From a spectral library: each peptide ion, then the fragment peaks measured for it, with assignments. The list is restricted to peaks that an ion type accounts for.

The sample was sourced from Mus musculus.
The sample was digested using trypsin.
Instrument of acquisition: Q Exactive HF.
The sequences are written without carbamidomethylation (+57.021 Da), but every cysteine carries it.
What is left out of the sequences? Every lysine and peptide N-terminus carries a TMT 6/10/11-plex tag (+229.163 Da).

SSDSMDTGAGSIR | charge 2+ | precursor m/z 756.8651
> 104.0535;50 [imm(M)]
> 112.0875;69 [imm(R-NH3)]
> 158.0926;125 [y1-NH3]
> 175.1193;450 [y1]
> 230.1706;999 [tag ion]
> 271.1772;92 [y2-NH3]
> 288.2038;51 [y2]
> 289.2076;86 [a1]
> 317.2027;97 [b1]
> 415.2300;50 [y4-NH3]
> 519.2622;326 [b3]
> 560.3199;56 [y6]
> 606.2946;158 [b4]
> 643.3528;44 [y7-H2O]
> 661.3646;572 [y7]
> 737.3350;98 [b5]
> 852.3630;317 [b6]
> 953.4113;61 [b7]
> 994.4642;254 [y10]
> 1010.4317;90 [b8]
> 1138.4935;43 [b10]
> 1196.5239;62 [y12]
Assignment confidence: confident

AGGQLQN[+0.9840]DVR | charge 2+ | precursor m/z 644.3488
> 101.0716;28 [imm(Q)]
> 112.0875;41 [imm(R-NH3)]
> 158.0927;91 [y1-NH3]
> 175.1193;350 [y1]
> 230.1706;408 [tag ion]
> 243.1093;30 [int(GGQ)]
> 257.1612;83 [y2-NH3]
> 273.2131;70 [a1]
> 274.1878;999 [y2]
> 301.2080;70 [b1]
> 358.2295;35 [b2]
> 372.1887;20 [y3-NH3]
> 389.2152;184 [y3]
> 415.2507;65 [b3]
> 504.2431;67 [y4]
> 515.3141;96 [a4]
> 543.3096;270 [b4]
> 628.3999;60 [a5]
> 656.3937;100 [b5]
> 756.4568;23 [a6]
> 784.4514;95 [b6]
> 899.4794;56 [b7]
> 987.4858;20 [y9]
> 1014.5084;94 [b8]
Assignment confidence: confident

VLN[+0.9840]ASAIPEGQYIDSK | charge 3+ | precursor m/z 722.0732
> 101.0717;46 [imm(Q)]
> 102.0555;35 [imm(E)]
> 136.0760;277 [imm(Y)]
> 186.0876;122 [int(GQ)]
> 199.1082;296 [int(PE-CO)]
> 227.1030;401 [int(PE)]
> 229.1188;29 [int(LN[+0.9840])]
> 230.1706;555 [tag ion]
> 284.1246;210 [int(PEG)]
> 297.1195;62 [int(EGQ-H2O)]
> 301.2440;115 [a1]
> 315.1300;40 [int(EGQ)]
> 329.2390;260 [b1]
> 349.1522;38 [int(GQY)]
> 376.2763;321 [y1]
> 412.1833;263 [int(PEGQ)]
> 442.3234;159 [b2]
> 463.3085;841 [y2]
> 557.3510;561 [b3]
> 560.3256;44 [y3-H2O]
> 575.2462;51 [int(PEGQY)]
> 578.3359;719 [y3]
> 600.3934;27 [a4]
> 628.3880;310 [b4]
> 687.4254;140 [a5]
> 691.4206;393 [y4]
> 697.4096;412 [b5-H2O]
> 715.4203;769 [b5]
> 758.4633;225 [a6]
> 768.4470;322 [b6-H2O]
> 786.4578;999 [b6]
> 854.4838;237 [y5]
> 871.5467;97 [a7]
> 899.5421;463 [b7]
> 1039.5646;90 [y7]
> 1168.6025;25 [y8]
> 1265.6613;80 [y9]
Assignment confidence: confident